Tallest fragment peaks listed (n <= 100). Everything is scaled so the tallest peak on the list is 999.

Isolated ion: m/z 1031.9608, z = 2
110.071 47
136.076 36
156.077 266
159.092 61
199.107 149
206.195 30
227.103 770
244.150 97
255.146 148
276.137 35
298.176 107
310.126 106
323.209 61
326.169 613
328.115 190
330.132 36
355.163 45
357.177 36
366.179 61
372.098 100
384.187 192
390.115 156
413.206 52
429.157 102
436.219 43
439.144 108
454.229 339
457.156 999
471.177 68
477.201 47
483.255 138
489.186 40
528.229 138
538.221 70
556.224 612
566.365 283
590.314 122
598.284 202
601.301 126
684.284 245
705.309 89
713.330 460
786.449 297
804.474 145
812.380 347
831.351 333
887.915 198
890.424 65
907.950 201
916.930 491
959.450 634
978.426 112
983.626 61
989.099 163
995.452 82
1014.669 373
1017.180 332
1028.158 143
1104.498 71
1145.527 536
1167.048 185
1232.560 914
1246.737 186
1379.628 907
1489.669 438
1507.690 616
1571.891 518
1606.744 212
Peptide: DDPEVQFSWFVDDVEVH
Estimated confidence: 90%
Also possible: none
Mods: none; Molecular formula: C94H127N21O32; Precursor mass error: +5.5 ppm; Matched intensity: 68%; Backbone bonds with an ion: 14 of 16; Cleavage: one end was not made by the enzyme; Residues whose order the peaks leave open: V11-D12
Peak annotations:
156.077 → y1
255.146 → y2
384.187 → y3
483.255 → y4
598.284 → y5
812.380 → y7
959.450 → y8
1145.527 → y9
1232.560 → y10
1379.628 → y11
1507.690 → y12
1606.744 → y13
916.930 → y15(2+)
328.115 → b3
457.156 → b4
556.224 → b5
684.284 → b6
831.351 → b7
366.179 → y3-18
1489.669 → y12-18
439.144 → b4-18
538.221 → b5-18
528.229 → a5
199.107 → PE-28 internal
227.103 → PE internal
276.137 → QF internal
326.169 → PEV internal
330.132 → VDD internal
357.177 → EVQ internal
454.229 → PEVQ internal
477.201 → FVDD internal
601.301 → PEVQF internal
110.071 → imm. H
159.092 → imm. W

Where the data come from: Cleavage enzyme: trypsin. MS/MS acquired on LTQ Orbitrap Elite.